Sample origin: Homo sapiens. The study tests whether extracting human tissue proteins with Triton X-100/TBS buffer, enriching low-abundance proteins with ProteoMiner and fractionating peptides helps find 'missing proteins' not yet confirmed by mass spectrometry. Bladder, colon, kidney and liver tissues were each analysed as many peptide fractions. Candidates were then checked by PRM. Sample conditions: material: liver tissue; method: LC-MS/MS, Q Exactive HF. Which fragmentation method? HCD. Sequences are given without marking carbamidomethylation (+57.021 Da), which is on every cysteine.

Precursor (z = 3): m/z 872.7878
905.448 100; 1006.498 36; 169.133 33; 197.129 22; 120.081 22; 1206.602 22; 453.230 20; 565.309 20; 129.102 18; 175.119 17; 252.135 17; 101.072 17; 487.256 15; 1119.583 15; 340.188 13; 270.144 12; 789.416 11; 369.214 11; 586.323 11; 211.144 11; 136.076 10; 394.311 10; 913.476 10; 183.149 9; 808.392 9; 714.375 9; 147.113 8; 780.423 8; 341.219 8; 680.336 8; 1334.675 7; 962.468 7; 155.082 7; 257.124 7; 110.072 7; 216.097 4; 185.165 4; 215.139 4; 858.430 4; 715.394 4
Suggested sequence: ATPVPLEFVQQAQSLTPQDYNLR as its M+1 isotope (strong)
PTMs: none
Chemical formula: C117H183N31O37
Share of listed intensity explained: 83%
Bond coverage: 11 of 22
Organism: Homo sapiens
Precursor neutral mass: 2615.342 Da (M+1 peak)
Order taken from the database: A1-P3, P5-A12, Y20-L22
Peak annotations: 905.448 = y7; 1006.498 = y8; 169.133 = internal PV-CO; 197.129 = internal PV; 120.081 = immonium F; 1206.602 = y10; 453.230 = y7 2+; 565.309 = y4; 175.119 = y1; 252.135 = b3-H2O; 101.072 = immonium Q; 487.256 = internal PLEF; 1119.583 = y9; 340.188 = internal PLE; 270.144 = b3; 369.214 = b4; 586.323 = internal PLEFV; 211.144 = internal PL; 136.076 = immonium Y; 183.149 = internal PL-CO; 808.392 = y6; 341.219 = a4; 680.336 = y5; 1334.675 = y11; 155.082 = b2-H2O; 257.124 = internal QQ; 216.097 = internal QS; 215.139 = internal LT